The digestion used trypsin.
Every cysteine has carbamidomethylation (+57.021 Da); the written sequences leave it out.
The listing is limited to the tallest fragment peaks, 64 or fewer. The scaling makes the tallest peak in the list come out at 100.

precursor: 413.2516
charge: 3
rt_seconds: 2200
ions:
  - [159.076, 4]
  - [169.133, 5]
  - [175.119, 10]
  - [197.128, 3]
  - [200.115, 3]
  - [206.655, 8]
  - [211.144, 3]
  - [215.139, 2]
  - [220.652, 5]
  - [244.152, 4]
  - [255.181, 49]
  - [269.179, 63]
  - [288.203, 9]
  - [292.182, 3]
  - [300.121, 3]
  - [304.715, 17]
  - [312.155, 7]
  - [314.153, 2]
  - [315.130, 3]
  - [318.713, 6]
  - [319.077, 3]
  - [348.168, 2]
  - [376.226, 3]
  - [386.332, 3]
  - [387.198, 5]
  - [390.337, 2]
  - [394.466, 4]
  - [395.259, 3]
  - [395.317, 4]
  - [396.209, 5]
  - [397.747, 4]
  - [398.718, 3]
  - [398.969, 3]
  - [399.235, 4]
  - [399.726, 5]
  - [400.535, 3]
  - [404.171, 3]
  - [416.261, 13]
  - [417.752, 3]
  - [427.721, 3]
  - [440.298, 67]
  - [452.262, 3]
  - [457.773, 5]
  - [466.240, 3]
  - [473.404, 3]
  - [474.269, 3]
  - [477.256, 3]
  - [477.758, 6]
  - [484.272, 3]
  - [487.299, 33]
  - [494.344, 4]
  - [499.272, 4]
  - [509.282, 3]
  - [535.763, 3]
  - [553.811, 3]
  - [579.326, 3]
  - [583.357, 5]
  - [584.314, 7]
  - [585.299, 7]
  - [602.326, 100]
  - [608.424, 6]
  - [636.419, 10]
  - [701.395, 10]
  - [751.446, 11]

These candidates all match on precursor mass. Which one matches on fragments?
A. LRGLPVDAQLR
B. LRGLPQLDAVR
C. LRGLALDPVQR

(A)
A count of matched b and y ions gives 15 for A, 6 for B and 4 for C.

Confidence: very high, 99%
Peaks accounted for:
175.119: y1
288.203: y2
416.261: y3
487.299: y4
244.152: y4²⁺
602.326: y5
701.395: y6
399.726: y7²⁺
440.298: b4
220.652: b4²⁺
269.179: b5²⁺
636.419: b6
318.713: b6²⁺
751.446: b7
376.226: b7²⁺
399.235: y3-NH3
584.314: y5-H2O
585.299: y5-NH3
608.424: a6
169.133: internal PV-CO
197.128: internal PV
211.144: internal LP
312.155: internal PVD
315.130: internal DAQ